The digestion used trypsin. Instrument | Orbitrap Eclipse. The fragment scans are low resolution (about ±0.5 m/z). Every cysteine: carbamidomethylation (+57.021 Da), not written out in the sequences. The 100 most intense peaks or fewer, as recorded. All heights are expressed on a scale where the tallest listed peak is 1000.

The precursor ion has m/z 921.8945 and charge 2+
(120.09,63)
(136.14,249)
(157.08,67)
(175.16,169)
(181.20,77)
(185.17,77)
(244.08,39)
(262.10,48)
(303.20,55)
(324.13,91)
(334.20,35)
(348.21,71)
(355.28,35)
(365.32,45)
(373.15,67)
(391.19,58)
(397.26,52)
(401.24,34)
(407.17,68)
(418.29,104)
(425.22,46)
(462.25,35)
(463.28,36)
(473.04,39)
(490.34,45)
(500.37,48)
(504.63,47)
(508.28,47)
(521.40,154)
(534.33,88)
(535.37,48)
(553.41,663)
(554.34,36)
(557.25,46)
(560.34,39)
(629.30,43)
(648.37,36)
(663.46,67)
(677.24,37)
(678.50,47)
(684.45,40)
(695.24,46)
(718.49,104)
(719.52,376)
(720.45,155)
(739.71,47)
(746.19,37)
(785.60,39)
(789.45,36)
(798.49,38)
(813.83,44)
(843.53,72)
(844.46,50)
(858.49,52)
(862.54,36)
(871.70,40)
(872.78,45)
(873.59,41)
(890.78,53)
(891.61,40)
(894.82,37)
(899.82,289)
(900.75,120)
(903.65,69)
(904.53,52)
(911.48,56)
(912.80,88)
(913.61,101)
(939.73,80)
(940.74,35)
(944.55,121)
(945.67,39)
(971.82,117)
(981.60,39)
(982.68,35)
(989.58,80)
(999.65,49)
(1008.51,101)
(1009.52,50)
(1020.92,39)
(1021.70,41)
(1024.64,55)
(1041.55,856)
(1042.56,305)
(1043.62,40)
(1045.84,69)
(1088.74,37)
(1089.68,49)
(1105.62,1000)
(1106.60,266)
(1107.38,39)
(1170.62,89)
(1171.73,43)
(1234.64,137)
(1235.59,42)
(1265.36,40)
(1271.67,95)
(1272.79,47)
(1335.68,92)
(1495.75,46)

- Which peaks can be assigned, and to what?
  - Imm-Y, 136.14
- y1, 175.16
- b2, 185.17
- y2, 303.20
- b3, 348.21
- y3, 463.28
- b4-H2O, 490.34
- b4, 508.28
- y4, 534.33
- y9++, 553.41
- y5, 663.46
- y7, 911.48
- precursor-H2O++, 912.80
- y8, 1008.51
- y8 M+1, 1009.52
- y9, 1105.62
- y9 M+1, 1106.60
- y10, 1234.64
- y10 M+1, 1235.59
- y11, 1335.68
- y12, 1495.75

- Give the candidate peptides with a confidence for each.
  ALYCTEPPTM[Oxidation]EACQR
Reliability: very strong

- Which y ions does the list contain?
  y1, y2, y3, y4, y5, y7, y8, y9, y10, y11 and y12.

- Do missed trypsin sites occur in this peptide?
  Missed sites: 0.

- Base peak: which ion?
  The peak at m/z 1105.62 is y9: the last 9 residues (PPTMEACQR), charge 1+.

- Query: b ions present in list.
  b2, b3 and b4.